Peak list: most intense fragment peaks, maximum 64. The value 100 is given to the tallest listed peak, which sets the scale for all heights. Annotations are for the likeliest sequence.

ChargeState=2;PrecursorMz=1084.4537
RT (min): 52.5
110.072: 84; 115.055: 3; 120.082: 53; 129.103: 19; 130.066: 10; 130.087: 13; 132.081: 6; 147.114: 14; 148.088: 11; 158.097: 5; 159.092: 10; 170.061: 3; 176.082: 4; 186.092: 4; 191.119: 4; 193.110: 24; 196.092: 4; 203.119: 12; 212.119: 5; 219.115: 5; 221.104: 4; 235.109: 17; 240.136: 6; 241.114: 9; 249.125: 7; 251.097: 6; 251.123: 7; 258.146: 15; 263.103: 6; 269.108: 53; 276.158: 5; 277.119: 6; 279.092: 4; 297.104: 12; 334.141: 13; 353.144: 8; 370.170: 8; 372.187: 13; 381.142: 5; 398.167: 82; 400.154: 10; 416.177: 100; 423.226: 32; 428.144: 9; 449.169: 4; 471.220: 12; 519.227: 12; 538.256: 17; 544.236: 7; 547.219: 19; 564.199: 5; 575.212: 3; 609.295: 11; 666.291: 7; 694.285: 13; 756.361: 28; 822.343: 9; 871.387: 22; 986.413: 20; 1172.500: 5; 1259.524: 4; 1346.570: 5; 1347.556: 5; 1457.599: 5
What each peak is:
147.114,y(1) +K
276.158,y(2) +E
423.226,y(3) +F
538.256,y(4) +D
609.295,y(5) +A
756.361,y(6) +F
871.387,y(7) +D
986.413,y(8) +N(+0.98)
1172.500,y(9) +W
1259.524,y(10) +S
1346.570,y(11) +S
416.177,b(3) +FMH
547.219,b(4) +M
694.285,b(5) +F
822.343,b(6) +Q
129.103,y(1)-H2O
130.087,y(1)-NH3
258.146,y(2)-H2O
1457.599,y(12)-NH3
398.167,b(3)-H2O
251.123,a(2)
519.227,a(4)
666.291,a(5)
191.119,internal FA-CO
219.115,internal FA
235.109,internal DF-CO
241.114,internal MH-CO
249.125,internal FE-CO
263.103,internal DF
269.108,internal MH
277.119,internal FE
334.141,internal DFA
449.169,internal N(+0.98)DFA
544.236,internal HMFQ
110.072,imm. H
120.082,imm. F
159.092,imm. W
First choice: FMHMFQSSWN(+0.98)DFADFEK - 99%
Modified residues: deamidation on N10 | Molecular formula: C100H130N22O29S2 | Theoretical neutral mass: 2166.8815 Da | Share of listed intensity explained: 78% | Protein match: Polyunsaturated fatty acid 5-lipoxygenase (ALOX5, P09917) | Order not fixed by the main ion series: F1-H3

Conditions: The sample was sourced from Homo sapiens. Cleavage enzyme: trypsin. Fragmentation was carried out by HCD.